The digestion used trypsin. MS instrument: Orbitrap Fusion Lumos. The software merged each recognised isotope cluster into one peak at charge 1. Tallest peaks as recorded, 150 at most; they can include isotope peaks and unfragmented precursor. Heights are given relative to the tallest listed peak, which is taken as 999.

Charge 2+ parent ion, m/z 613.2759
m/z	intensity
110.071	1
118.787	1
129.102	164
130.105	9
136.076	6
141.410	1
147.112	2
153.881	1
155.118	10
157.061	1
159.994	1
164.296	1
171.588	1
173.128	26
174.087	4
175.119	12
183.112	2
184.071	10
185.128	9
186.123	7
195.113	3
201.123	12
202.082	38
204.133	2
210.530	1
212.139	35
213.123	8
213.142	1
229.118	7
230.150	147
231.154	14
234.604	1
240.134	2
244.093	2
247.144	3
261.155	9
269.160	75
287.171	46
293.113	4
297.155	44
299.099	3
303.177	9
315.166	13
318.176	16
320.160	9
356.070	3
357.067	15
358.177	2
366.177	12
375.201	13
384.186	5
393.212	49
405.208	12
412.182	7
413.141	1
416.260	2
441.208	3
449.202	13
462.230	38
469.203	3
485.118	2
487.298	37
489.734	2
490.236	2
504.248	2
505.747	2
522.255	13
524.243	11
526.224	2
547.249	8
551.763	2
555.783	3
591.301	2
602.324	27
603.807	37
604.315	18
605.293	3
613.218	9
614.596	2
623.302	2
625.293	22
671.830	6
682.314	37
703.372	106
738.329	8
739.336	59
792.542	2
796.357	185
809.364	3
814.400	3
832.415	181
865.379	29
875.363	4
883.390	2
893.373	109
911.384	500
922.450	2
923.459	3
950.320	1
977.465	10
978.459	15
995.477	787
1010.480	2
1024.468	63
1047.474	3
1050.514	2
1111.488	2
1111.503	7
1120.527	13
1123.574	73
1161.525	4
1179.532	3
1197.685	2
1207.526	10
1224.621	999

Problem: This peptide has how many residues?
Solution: Residue count: 15.

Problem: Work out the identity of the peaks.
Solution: 147.112 = y1; 204.133 = y2; 261.155 = y3; 318.176 = y4; 405.208 = y5; 462.230 = y6; 625.293 = y7; 682.314 = y8; 739.336 = y9; 796.357 = y10; 911.384 = y11; 1024.468 = y12; 1111.503 = y13; 202.082 = b3; 315.166 = b4; 129.102 = y1-H2O; 186.123 = y2-H2O; 893.373 = y11-H2O; 547.249 = y13-H2O++; 184.071 = b3-H2O; 297.155 = b4-H2O; 412.182 = b5-H2O; 469.203 = b6-H2O; 526.224 = b7-H2O; 174.087 = a3; 287.171 = a4; 136.076 = Y immonium; 130.105 = y1-H2O M+1

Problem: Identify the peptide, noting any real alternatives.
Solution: GGSIS[Formyl]GGGYGSGGGK (strong)

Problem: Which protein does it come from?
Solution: Keratin, type II cytoskeletal 2 epidermal (KRT2, P35908, Homo sapiens), residues 581 to 595.

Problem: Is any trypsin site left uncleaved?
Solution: There are none.